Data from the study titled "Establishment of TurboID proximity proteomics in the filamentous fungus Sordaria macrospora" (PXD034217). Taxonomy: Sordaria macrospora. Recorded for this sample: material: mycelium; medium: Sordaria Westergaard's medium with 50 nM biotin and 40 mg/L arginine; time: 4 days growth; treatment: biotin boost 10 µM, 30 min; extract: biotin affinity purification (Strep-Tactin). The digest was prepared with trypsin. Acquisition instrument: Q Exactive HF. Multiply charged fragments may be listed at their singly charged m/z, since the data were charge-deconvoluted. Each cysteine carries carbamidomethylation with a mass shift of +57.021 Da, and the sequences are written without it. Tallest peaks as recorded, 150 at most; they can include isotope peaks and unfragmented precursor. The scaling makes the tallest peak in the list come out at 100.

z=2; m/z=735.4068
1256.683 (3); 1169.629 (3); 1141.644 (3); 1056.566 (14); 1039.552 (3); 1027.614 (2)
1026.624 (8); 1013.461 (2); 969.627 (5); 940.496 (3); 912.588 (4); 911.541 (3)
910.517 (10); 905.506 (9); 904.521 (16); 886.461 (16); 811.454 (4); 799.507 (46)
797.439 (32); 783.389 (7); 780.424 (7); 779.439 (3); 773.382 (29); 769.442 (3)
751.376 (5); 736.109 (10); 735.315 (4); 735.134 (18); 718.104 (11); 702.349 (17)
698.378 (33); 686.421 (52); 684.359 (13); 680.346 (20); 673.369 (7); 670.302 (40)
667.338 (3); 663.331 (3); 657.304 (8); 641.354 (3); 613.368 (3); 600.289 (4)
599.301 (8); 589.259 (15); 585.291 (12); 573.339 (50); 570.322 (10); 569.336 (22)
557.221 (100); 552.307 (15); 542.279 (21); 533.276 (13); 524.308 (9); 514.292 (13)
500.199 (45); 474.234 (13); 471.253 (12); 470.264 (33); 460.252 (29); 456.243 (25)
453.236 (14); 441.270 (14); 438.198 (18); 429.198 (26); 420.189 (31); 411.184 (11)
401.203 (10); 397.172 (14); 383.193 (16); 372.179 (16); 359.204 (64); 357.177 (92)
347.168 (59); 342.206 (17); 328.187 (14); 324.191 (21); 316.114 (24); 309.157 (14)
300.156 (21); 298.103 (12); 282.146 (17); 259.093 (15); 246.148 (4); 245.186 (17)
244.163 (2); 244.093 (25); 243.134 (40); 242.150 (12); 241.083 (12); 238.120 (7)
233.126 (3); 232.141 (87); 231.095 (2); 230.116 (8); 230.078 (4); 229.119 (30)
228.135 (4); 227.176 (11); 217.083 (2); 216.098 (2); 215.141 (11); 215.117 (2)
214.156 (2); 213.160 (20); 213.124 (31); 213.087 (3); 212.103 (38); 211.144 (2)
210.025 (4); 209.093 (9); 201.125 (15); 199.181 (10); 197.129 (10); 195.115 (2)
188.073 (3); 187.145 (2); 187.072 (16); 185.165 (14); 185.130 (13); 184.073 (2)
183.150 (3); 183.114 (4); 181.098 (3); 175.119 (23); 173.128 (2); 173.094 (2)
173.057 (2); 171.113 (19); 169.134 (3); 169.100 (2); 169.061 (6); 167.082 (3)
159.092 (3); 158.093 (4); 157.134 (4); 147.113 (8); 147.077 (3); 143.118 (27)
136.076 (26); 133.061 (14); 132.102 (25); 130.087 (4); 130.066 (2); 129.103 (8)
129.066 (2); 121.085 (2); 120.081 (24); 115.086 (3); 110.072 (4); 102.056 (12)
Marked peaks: 132.102 = y1; 245.186 = y2; 673.369 = y6; 229.119 = b2; 357.177 = b3; 470.264 = b4; 569.336 = b5; 698.378 = b6; 797.439 = b7; 910.517 = b8; 1039.552 = b9; 227.176 = y2-H2O; 542.279 = y5-H2O; 453.236 = b4-NH3; 552.307 = b5-NH3; 779.439 = b7-H2O; 780.424 = b7-NH3; 201.125 = a2; 769.442 = a7; 102.056 = Imm-E
Leading candidate: LDQLVEVLEEGLL (99%)
Mods: none
Molecular formula: C66H112N14O23
Monoisotopic mass: 1468.8025 Da
Mass error: -2.3 ppm
Explained intensity: 18%
Bonds covered: 10 of 12
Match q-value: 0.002
Species: Sordaria macrospora
Measured neutral mass: 1468.799 Da
Stretches of unproven order: L1-D2, E10-G11